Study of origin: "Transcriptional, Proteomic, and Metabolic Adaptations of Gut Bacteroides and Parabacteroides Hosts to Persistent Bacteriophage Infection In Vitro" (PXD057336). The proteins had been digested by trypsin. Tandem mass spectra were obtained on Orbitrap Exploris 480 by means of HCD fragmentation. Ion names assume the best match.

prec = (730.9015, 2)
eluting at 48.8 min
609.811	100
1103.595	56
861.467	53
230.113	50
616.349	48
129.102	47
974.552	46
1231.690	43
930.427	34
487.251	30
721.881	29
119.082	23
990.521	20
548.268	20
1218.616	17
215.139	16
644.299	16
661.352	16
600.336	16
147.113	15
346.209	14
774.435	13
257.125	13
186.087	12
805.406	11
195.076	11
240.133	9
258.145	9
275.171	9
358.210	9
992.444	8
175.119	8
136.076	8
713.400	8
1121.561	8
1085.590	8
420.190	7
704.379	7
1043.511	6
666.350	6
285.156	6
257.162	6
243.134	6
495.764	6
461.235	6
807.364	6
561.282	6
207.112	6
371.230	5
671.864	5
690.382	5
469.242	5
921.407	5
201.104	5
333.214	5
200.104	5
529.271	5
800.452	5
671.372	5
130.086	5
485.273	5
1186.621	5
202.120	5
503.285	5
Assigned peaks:
  147.113 y1
  275.171 y2
  346.209 y3
  461.235 y4
  548.268 y5
  661.352 y6
  774.435 y7
  861.467 y8
  974.552 y9
  1103.595 y10
  1231.690 y11
  616.349 y11^2+
  230.113 b2
  358.210 b3
  487.251 b4
  600.336 b5
  800.452 b7
  1186.621 b11
  129.102 y1-H2O
  130.086 y1-NH3
  257.162 y2-H2O
  258.145 y2-NH3
  1085.590 y10-H2O
  671.372 y12-H2O^2+
  671.864 y12-NH3^2+
  469.242 b4-H2O
  202.120 a2
  200.104 int(AQ)
  215.139 int(EI-CO)
  243.134 int(EI)
  371.230 int(KEI)
Plausible peptides:
1) TQKEISLLSDAQK (secure, 99%)
Mods: none | Elemental formula: C62H109N17O23 | Share of listed intensity explained: 58% | Precursor neutral mass: 1459.788 Da | Order not fixed by the main ion series: T1-Q2